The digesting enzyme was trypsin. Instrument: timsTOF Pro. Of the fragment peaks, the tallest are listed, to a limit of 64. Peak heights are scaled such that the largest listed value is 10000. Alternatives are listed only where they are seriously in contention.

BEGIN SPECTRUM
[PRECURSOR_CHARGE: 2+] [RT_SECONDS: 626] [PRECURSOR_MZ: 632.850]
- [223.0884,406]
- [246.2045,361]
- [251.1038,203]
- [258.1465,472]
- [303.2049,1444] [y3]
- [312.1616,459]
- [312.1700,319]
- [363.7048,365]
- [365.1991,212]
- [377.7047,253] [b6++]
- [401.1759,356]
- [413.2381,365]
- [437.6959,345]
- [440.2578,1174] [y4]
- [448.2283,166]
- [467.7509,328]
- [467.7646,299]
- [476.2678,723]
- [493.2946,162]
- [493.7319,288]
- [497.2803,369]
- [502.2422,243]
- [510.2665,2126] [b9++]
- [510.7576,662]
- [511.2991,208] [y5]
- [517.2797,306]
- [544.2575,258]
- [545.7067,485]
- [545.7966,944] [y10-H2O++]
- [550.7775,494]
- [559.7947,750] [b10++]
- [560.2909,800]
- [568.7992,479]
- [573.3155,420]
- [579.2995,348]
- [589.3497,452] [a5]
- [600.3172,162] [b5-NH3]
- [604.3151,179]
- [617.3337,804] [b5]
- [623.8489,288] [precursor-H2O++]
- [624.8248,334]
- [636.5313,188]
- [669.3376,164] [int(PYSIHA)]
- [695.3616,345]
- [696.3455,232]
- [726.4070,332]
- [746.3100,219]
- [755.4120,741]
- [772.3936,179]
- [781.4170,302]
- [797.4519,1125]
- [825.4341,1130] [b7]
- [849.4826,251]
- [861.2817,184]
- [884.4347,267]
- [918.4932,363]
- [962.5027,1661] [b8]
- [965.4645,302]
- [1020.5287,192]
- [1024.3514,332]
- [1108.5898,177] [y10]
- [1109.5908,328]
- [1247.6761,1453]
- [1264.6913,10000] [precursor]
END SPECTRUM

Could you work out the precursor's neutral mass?
The value is 1263.685 Da, the product of (m/z − 1.00728) and 2.

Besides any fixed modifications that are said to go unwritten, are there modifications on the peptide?
Negative.

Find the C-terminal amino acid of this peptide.
K = lysine.

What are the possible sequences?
{"RPYSIHAHGVK": "secure"}

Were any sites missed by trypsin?
No.